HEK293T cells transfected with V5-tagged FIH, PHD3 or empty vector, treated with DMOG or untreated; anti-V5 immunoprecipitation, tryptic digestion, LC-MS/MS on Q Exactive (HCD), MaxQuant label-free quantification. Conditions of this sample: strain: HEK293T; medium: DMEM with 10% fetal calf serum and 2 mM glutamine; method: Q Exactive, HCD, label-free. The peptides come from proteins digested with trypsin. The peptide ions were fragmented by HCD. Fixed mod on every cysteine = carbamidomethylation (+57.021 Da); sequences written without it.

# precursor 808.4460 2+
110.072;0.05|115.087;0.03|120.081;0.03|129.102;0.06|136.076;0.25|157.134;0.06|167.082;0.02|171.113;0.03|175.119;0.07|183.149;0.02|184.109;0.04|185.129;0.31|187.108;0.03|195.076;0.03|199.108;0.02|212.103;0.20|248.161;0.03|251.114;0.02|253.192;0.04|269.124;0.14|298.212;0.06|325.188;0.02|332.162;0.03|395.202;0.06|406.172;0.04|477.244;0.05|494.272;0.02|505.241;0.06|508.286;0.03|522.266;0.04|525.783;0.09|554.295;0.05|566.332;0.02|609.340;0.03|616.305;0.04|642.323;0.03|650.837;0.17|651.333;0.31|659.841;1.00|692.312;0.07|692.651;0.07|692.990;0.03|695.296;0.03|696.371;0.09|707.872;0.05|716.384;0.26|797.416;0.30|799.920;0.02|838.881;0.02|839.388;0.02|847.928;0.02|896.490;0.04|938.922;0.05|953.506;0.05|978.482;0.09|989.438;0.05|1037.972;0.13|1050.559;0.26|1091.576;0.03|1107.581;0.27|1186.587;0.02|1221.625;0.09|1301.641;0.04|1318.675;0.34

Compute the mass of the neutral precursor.
Using (m/z − 1.00728) × 2, the mass is 1614.877 Da.

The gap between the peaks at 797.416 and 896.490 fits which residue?
The residue matching the gap of 99.074 is valine (V), residue mass 99.068.

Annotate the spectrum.
136.076 immonium Y | 157.134 a2 | 171.113 int. LG | 175.119 y1 | 184.109 int. PN-CO | 185.129 b2 | 212.103 int. PN | 269.124 int. PNG | 298.212 b3 | 325.188 int. LPN | 395.202 y3 | 508.286 y4 | 522.266 int. PNGPGV | 525.783 y10^2+ | 554.295 y11^2+ | 566.332 b6 | 609.340 y5 | 650.837 y13-H2O^2+ | 651.333 y13-NH3^2+ | 659.841 y13^2+ | 696.371 y6 | 707.872 y14-NH3^2+ | 716.384 y14^2+ | 797.416 y7 | 896.490 y8 | 953.506 y9 | 1050.559 y10 | 1091.576 b12-NH3 | 1107.581 y11 | 1221.625 y12 | 1301.641 y13-NH3 | 1318.675 y13

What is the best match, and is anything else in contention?
* LALPNGPGVTSTLGYR (confidence 0.99)

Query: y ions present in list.
y1, y3, y4, y5, y6, y7, y8, y9, y10, y11, y12, y13 and y14.

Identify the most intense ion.
The signal at m/z 659.841 corresponds to y13^2+, namely the last 13 residues (PNGPGVTSTLGYR), charge 2+.